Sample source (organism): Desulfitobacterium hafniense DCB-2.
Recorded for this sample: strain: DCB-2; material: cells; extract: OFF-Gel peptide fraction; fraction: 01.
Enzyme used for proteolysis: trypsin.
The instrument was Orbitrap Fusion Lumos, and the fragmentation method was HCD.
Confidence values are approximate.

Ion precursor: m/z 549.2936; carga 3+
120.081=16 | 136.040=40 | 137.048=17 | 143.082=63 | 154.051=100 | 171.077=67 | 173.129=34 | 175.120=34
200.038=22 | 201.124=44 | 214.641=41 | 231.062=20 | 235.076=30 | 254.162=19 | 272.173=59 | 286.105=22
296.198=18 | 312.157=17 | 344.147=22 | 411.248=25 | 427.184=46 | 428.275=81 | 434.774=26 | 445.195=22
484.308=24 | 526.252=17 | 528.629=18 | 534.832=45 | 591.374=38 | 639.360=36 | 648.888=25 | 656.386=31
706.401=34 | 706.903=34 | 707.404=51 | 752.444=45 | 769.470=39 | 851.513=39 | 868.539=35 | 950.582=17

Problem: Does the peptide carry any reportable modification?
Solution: Yes, the peptide has oxidation on M2.

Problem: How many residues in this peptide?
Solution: 14 amino acid residues.

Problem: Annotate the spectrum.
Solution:
175.120 y1
272.173 y2
428.275 y3
214.641 y3^2+
656.386 y5
769.470 y6
868.539 y7
434.774 y7^2+
484.308 y8^2+
534.832 y9^2+
591.374 y10^2+
648.888 y11^2+
706.401 y12^2+
235.076 b2
254.162 y2-H2O
411.248 y3-NH3
639.360 y5-NH3
752.444 y6-NH3
851.513 y7-NH3
950.582 y8-NH3
171.077 b2-CH4SO
286.105 b3-CH4SO
173.129 TV-CO internal
201.124 TV internal
231.062 DD internal
344.147 DDL internal
445.195 DDLT internal
706.903 y12^2+ M+1
707.404 y12^2+ M+2

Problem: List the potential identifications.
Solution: SM(ox)DDLTVVILDRPR
P(correct): 99%
Alternatives: none in contention

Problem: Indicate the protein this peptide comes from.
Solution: Fructose-1,6-bisphosphatase (Dhaf_4837, B8FZ80), residues 159 to 172.

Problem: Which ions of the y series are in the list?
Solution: y1, y2, y3, y5, y6, y7, y8, y9, y10, y11 and y12.

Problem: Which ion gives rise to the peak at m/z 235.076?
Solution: That peak, m/z 235.076, is b2: the first 2 residues (SM), charge 1+.

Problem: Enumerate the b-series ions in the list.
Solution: b2.